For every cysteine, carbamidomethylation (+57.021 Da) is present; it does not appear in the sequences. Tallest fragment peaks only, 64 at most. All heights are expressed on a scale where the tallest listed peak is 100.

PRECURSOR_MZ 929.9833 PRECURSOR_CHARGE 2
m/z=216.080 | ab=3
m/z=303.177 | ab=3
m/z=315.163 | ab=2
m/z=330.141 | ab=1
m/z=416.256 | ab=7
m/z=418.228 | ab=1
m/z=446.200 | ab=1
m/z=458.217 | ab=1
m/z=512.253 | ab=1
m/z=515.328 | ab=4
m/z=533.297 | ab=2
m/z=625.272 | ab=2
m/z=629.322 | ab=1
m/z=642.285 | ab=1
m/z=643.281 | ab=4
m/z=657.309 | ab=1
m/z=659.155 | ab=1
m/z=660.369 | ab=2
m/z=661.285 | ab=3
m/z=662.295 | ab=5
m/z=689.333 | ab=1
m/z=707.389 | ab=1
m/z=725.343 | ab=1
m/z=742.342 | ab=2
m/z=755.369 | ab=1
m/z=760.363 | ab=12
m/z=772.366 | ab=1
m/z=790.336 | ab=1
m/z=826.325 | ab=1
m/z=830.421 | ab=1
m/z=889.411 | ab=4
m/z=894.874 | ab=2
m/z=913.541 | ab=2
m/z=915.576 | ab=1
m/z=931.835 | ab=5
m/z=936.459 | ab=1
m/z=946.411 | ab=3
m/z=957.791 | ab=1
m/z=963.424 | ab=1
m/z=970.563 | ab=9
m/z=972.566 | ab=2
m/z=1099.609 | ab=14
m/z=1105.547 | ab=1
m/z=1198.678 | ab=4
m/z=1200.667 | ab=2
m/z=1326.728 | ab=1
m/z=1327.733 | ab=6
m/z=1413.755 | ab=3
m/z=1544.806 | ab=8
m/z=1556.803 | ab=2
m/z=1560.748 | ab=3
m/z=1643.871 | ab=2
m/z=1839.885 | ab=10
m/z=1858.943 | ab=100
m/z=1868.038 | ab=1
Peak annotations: 303.177 y2 +QR; 416.256 y3 +I; 515.328 y4 +V; 913.541 y8; 970.563 y9 +G; 1099.609 y10 +E; 1198.678 y11 +V; 1326.728 y12 +Q; 1413.755 y13 +S; 707.389 y13++; 1544.806 y14 +M; 1643.871 y15 +V; 315.163 b3 +SQV; 446.200 b4 +M; 661.285 b6 +SQ; 760.363 b7 +V; 889.411 b8 +E; 946.411 b9 +G; 1556.803 b15; 643.281 b6-H2O; 742.342 b7-H2O
Top hit: SQVMSQVEGGDLLVIQR [firm]
Chemical formula: C78H135N23O27S | Calculated monoisotopic mass: 1857.9618 Da | Precursor mass error: -5.3 ppm | Share of listed intensity explained: 34% | Source protein: Maintenance of telomere capping protein 1 (PDIGIT_LOCUS10976, A0A9W4UKW3) | Organism: Periconia digitata

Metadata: Species of origin: Periconia digitata. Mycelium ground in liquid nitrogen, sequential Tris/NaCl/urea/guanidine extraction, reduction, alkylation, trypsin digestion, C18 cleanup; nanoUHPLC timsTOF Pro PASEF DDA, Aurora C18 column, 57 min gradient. Cleavage enzyme: trypsin. Measured on timsTOF Pro.